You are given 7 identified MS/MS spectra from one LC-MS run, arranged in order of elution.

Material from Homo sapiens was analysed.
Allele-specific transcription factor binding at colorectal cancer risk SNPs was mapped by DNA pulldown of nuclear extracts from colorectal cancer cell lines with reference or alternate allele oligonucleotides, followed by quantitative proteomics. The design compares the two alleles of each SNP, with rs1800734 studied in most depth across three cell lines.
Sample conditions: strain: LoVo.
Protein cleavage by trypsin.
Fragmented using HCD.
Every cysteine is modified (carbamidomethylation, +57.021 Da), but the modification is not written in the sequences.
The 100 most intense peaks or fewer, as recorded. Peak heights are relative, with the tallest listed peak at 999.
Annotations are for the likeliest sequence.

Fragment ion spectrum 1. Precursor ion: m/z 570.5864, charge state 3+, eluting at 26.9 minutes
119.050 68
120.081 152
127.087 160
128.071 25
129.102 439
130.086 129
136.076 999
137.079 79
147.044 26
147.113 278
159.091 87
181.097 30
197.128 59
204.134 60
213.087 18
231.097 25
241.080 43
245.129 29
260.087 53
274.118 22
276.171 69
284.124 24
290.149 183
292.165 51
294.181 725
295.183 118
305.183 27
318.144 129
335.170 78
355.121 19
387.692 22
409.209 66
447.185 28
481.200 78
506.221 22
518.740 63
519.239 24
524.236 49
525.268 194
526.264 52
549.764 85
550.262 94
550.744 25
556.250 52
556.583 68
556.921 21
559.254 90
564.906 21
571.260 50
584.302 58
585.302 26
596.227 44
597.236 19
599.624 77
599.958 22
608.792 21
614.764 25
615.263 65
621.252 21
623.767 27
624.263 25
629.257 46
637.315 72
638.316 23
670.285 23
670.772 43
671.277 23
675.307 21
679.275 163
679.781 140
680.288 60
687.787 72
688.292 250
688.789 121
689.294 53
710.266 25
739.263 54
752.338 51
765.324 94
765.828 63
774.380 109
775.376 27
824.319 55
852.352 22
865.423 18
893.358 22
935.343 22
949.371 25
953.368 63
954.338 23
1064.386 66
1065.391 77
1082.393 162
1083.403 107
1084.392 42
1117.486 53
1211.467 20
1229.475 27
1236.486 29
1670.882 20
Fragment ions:
* 147.113 = y1
* 294.181 = y2
* 409.209 = y3
* 524.236 = y4
* 637.315 = y5
* 774.380 = y6
* 387.692 = y6(2+)
* 1117.486 = y9
* 559.254 = y9(2+)
* 623.767 = y10(2+)
* 688.292 = y11(2+)
* 752.338 = y12(2+)
* 335.170 = b2
* 129.102 = y1-18
* 130.086 = y1-17
* 276.171 = y2-18
* 506.221 = y4-18
* 550.744 = y9-17(2+)
* 614.764 = y10-18(2+)
* 615.263 = y10-17(2+)
* 679.275 = y11-18(2+)
* 318.144 = b2-17
* 447.185 = b3-17
* 564.906 = prec-17(3+)
* 481.200 = int. DHLD
* 120.081 = imm F
* 136.076 = imm Y
* 137.079 = imm Y iso1
* 295.183 = y2 iso1
* 638.316 = y5 iso1
* 679.781 = y11-18(2+) iso1
* 680.288 = y11-18(2+) iso2
* 688.789 = y11(2+) iso1
* 689.294 = y11(2+) iso2
* 775.376 = y6 iso1
Match: [+43.0058]-YKEENNDHLDDFK, 0.99

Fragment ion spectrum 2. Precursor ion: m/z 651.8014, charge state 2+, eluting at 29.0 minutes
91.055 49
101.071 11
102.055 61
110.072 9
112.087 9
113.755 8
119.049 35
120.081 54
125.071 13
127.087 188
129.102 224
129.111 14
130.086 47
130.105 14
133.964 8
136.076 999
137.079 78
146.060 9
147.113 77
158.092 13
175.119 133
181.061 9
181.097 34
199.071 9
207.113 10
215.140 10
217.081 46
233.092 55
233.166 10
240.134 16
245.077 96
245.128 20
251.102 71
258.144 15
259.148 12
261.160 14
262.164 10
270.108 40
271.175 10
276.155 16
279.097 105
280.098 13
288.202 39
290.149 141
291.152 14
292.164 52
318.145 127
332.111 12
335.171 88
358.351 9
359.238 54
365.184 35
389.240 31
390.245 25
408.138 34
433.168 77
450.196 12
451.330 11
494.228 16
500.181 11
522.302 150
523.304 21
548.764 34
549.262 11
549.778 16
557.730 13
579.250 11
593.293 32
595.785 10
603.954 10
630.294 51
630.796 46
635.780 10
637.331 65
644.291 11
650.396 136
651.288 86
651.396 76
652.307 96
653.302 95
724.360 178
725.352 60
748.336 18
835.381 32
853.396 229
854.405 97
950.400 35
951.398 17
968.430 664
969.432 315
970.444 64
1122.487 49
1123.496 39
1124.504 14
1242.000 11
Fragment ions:
* 175.119 = y1
* 288.202 = y2
* 359.238 = y3
* 522.302 = y4
* 637.331 = y5
* 724.360 = y6
* 853.396 = y7
* 968.430 = y8
* 548.764 = y9(2+)
* 335.171 = b2
* 450.196 = b3
* 158.092 = y1-17
* 271.175 = y2-17
* 318.145 = b2-17
* 433.168 = b3-17
* 199.071 = int. ES-18
* 217.081 = int. ES
* 245.077 = int. DE
* 251.102 = int. DY-28
* 279.097 = int. DY
* 332.111 = int. DES
* 102.055 = imm E
* 112.087 = imm R-17
* 136.076 = imm Y
* 137.079 = imm Y iso1
* 280.098 = int. DY iso1
* 523.304 = y4 iso1
* 549.262 = y9(2+) iso1
* 854.405 = y7 iso1
* 969.432 = y8 iso1
* 970.444 = y8 iso2
Match: [+43.0058]-YKDESDYALR, 0.99

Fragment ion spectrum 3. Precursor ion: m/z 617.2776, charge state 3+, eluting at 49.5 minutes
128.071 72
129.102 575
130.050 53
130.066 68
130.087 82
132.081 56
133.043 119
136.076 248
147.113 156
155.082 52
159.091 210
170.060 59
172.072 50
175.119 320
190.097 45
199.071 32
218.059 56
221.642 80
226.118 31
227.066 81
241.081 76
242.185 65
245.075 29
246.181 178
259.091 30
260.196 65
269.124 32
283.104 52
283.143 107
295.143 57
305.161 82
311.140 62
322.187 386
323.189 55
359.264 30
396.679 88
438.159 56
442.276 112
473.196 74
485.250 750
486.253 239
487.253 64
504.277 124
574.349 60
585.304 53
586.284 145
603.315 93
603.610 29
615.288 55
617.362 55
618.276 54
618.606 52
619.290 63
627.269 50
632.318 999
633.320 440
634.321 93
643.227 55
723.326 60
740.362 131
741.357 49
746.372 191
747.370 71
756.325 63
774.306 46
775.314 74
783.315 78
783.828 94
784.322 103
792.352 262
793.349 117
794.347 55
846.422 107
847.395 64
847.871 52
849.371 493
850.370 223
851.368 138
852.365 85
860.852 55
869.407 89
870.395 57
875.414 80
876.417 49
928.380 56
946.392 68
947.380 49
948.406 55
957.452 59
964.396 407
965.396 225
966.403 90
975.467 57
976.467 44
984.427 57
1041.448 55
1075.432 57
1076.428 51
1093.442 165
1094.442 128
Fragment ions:
* 175.119 = y1
* 322.187 = y2
* 485.250 = y3
* 632.318 = y4
* 792.352 = y5
* 396.679 = y5(2+)
* 849.371 = y6
* 964.396 = y7
* 1093.442 = y8
* 783.315 = y12(2+)
* 305.161 = y2-17
* 615.288 = y4-17
* 775.314 = y5-17
* 946.392 = y7-18
* 947.380 = y7-17
* 1075.432 = y8-18
* 774.306 = y12-18(2+)
* 740.362 = b6-17
* 869.407 = b7-17
* 984.427 = b8-17
* 1041.448 = b9-17
* 129.102 = a1
* 218.059 = int. GC
* 227.066 = int. ED-18
* 245.075 = int. ED
* 283.143 = int. FY-28
* 311.140 = int. FY
* 473.196 = int. KDND
* 133.043 = imm C(cam)
* 136.076 = imm Y
* 323.189 = y2 iso1
* 486.253 = y3 iso1
* 487.253 = y3 iso2
* 633.320 = y4 iso1
* 634.321 = y4 iso2
* 793.349 = y5 iso1
* 794.347 = y5 iso2
* 850.370 = y6 iso1
* 851.368 = y6 iso2
* 852.365 = y6 iso3
* 965.396 = y7 iso1
* 966.403 = y7 iso2
* 1076.428 = y8-18 iso1
* 1094.442 = y8 iso1
Match: [+43.0058]-IKDNDKEDGCFYFR, 0.95 / IKDNDK[+43.0058]EDGCFYFR, 0.05

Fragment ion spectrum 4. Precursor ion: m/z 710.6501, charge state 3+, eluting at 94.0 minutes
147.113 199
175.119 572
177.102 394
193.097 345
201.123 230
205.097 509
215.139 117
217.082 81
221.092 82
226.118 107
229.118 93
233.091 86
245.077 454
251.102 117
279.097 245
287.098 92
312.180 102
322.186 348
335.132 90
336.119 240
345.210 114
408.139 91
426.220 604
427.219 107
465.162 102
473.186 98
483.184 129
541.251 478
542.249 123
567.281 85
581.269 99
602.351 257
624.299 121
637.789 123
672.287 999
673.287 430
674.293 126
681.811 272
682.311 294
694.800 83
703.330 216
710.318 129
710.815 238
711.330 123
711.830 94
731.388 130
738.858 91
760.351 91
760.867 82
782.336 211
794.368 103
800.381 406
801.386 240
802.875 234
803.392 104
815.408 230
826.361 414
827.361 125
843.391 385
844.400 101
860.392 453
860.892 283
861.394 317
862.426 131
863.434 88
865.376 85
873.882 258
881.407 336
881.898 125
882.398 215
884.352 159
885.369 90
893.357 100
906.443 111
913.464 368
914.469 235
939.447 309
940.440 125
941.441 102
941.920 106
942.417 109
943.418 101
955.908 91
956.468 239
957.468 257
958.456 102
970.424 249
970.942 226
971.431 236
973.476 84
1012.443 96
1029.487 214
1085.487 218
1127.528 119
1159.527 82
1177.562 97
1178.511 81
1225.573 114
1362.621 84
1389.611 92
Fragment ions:
* 175.119 = y1
* 312.180 = y2
* 426.220 = y3
* 541.251 = y4
* 672.287 = y5
* 800.381 = y6
* 913.464 = y7
* 567.281 = y9(2+)
* 624.299 = y10(2+)
* 1362.621 = y11
* 681.811 = y11(2+)
* 802.875 = y13(2+)
* 860.392 = y14(2+)
* 941.920 = y15(2+)
* 970.424 = y16(2+)
* 794.368 = y13-17(2+)
* 287.098 = int. DNG
* 335.132 = int. NGY
* 336.119 = int. GYD
* 408.139 = int. YDE
* 465.162 = int. GYDE
* 473.186 = int. DEID
* 427.219 = y3 iso1
* 673.287 = y5 iso1
* 674.293 = y5 iso2
* 682.311 = y11(2+) iso1
* 801.386 = y6 iso1
* 860.892 = y14(2+) iso1
* 861.394 = y14(2+) iso2
* 914.469 = y7 iso1
* 942.417 = y15(2+) iso1
Match: [+43.0058]-FGYDEIDNGYLKMDNHR, 0.99

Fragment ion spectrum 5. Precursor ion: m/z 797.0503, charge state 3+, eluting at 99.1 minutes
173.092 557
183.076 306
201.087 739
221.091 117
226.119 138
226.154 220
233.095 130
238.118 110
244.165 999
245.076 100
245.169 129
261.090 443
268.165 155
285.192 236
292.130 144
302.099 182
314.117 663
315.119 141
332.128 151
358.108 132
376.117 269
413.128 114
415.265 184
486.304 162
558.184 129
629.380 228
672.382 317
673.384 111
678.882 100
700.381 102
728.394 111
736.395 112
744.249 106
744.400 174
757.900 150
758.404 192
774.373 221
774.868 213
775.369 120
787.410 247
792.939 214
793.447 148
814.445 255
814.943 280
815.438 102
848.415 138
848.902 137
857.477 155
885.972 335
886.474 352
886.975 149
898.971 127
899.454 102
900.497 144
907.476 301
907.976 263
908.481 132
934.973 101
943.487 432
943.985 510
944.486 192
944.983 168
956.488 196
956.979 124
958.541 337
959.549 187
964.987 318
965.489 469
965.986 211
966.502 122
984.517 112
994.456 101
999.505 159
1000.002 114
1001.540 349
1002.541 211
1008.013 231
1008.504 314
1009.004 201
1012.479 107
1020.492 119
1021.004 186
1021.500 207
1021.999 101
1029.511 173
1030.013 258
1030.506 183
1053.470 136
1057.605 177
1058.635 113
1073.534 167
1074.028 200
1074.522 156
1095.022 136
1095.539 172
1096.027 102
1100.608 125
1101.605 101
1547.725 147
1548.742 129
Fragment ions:
* 244.165 = y2
* 415.265 = y3
* 486.304 = y4
* 672.382 = y5
* 787.410 = y6
* 900.497 = y7
* 1001.540 = y8
* 1100.608 = y9
* 700.381 = y12(2+)
* 757.900 = y13(2+)
* 814.445 = y14(2+)
* 907.476 = y16(2+)
* 964.987 = y17(2+)
* 1029.511 = y18(2+)
* 1095.022 = y19(2+)
* 201.087 = b2
* 332.128 = b3
* 226.154 = y2-18
* 984.517 = y8-17
* 898.971 = y16-17(2+)
* 1021.004 = y18-17(2+)
* 183.076 = b2-18
* 314.117 = b3-18
* 558.184 = b5-18
* 744.249 = b7-18
* 173.092 = a2
* 233.095 = int. ME-28
* 245.076 = int. ED
* 261.090 = int. ME
* 302.099 = int. EDG
* 358.108 = int. MED-18
* 376.117 = int. MED
* 245.169 = y2 iso1
* 315.119 = b3-18 iso1
* 673.384 = y5 iso1
* 758.404 = y13(2+) iso1
* 814.943 = y14(2+) iso1
* 815.438 = y14(2+) iso2
* 907.976 = y16(2+) iso1
* 908.481 = y16(2+) iso2
* 965.489 = y17(2+) iso1
* 965.986 = y17(2+) iso2
* 1002.541 = y8 iso1
* 1021.500 = y18-17(2+) iso1
* 1021.999 = y18-17(2+) iso2
* 1030.013 = y18(2+) iso1
* 1101.605 = y9 iso1
Match: EAMEDGEIDGNKVTLDWAK[+43.0058]PK, 0.99

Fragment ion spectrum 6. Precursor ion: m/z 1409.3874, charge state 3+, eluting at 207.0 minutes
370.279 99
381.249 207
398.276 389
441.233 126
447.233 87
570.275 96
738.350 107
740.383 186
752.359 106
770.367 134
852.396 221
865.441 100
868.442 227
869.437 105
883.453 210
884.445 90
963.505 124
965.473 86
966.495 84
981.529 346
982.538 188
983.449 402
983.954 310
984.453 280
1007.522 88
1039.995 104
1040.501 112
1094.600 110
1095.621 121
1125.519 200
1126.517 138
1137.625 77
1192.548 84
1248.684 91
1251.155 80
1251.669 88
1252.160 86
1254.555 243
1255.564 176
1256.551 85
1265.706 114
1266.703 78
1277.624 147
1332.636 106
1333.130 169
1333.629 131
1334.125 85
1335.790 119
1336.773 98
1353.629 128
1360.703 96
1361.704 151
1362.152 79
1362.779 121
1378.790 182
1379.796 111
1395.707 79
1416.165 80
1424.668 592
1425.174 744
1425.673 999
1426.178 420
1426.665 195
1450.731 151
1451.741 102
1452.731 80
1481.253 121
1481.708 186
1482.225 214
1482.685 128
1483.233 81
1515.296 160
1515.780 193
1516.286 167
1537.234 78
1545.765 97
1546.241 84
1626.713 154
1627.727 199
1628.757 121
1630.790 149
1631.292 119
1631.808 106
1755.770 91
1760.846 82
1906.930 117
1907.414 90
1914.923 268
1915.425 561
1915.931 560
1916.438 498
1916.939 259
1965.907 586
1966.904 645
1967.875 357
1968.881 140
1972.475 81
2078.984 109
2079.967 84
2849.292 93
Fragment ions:
* 447.233 = y3
* 738.350 = y5
* 852.396 = y6
* 965.473 = y7
* 1125.519 = y8
* 1254.555 = y9
* 1353.629 = y10
* 1424.668 = y11
* 1626.713 = y13
* 1755.770 = y14
* 1965.907 = y16
* 983.449 = y16(2+)
* 2078.984 = y17
* 1039.995 = y17(2+)
* 1332.636 = y23(2+)
* 1914.923 = y34(2+)
* 398.276 = b3
* 1265.706 = b11
* 1378.790 = b12
* 1416.165 = y25-17(2+)
* 381.249 = b3-17
* 1007.522 = b9-17
* 1248.684 = b11-17
* 370.279 = a3
* 441.233 = int. PTLE
* 570.275 = int. PTLEE
* 983.954 = y16(2+) iso1
* 984.453 = y16(2+) iso2
* 1040.501 = y17(2+) iso1
* 1126.517 = y8 iso1
* 1255.564 = y9 iso1
* 1266.703 = b11 iso1
* 1333.130 = y23(2+) iso1
* 1333.629 = y23(2+) iso2
* 1334.125 = y23(2+) iso3
* 1379.796 = b12 iso1
* 1425.673 = y11 iso1
* 1426.665 = y11 iso2
* 1627.727 = y13 iso1
* 1915.425 = y34(2+) iso1
* 1915.931 = y34(2+) iso2
* 1916.438 = y34(2+) iso3
* 1966.904 = y16 iso1
Match: [+43.0058]-KIIPTLEEGLQLPSPTATSQLPLESDAVECLNYQHYK, 0.98

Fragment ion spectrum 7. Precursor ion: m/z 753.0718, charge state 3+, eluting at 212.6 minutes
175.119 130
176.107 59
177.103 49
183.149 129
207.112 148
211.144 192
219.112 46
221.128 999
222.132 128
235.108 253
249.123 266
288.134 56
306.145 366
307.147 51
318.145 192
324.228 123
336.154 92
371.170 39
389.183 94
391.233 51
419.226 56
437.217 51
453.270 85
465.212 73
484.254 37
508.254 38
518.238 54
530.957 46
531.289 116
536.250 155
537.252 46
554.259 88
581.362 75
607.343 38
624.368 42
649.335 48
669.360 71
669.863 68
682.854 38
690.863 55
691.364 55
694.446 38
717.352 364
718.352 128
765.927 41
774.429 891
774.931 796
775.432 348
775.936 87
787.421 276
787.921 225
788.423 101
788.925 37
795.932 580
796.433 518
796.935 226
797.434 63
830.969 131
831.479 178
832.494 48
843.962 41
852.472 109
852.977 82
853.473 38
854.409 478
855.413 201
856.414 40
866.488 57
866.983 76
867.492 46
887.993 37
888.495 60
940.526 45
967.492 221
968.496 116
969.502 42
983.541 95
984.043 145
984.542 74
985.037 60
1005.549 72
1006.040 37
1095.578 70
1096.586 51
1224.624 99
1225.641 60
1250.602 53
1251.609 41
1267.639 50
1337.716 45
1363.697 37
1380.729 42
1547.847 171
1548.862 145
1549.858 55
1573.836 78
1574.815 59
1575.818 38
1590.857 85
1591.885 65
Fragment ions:
* 175.119 = y1
* 531.289 = y4
* 717.352 = y6
* 854.409 = y7
* 967.492 = y8
* 484.254 = y8(2+)
* 1267.639 = y10
* 1380.729 = y11
* 690.863 = y11(2+)
* 1590.857 = y13
* 795.932 = y13(2+)
* 852.472 = y14(2+)
* 887.993 = y15(2+)
* 249.123 = b2
* 336.154 = b3
* 554.259 = b5
* 1250.602 = y10-17
* 1363.697 = y11-17
* 1573.836 = y13-17
* 787.421 = y13-17(2+)
* 843.962 = y14-17(2+)
* 318.145 = b3-18
* 465.212 = b4-18
* 536.250 = b5-18
* 649.335 = b6-18
* 221.128 = a2
* 183.149 = int. IP-28
* 207.112 = int. FS-28
* 211.144 = int. IP
* 219.112 = int. FA
* 235.108 = int. FS
* 288.134 = int. SFA-18
* 306.145 = int. SFA
* 324.228 = int. IPL
* 419.226 = int. SFAI
* 437.217 = int. LHGE
* 453.270 = int. PLIE
* 624.368 = int. PLIEK[+43.0058]
* 222.132 = a2 iso1
* 307.147 = int. SFA iso1
* 537.252 = b5-18 iso1
* 691.364 = y11(2+) iso1
* 718.352 = y6 iso1
* 787.921 = y13-17(2+) iso1
* 788.423 = y13-17(2+) iso2
* 788.925 = y13-17(2+) iso3
* 796.433 = y13(2+) iso1
* 796.935 = y13(2+) iso2
* 797.434 = y13(2+) iso3
* 852.977 = y14(2+) iso1
* 853.473 = y14(2+) iso2
* 855.413 = y7 iso1
* 856.414 = y7 iso2
* 888.495 = y15(2+) iso1
* 968.496 = y8 iso1
* 969.502 = y8 iso2
* 1251.609 = y10-17 iso1
Match: TFSFAIPLIEK[+43.0058]LHGELQDR, 0.99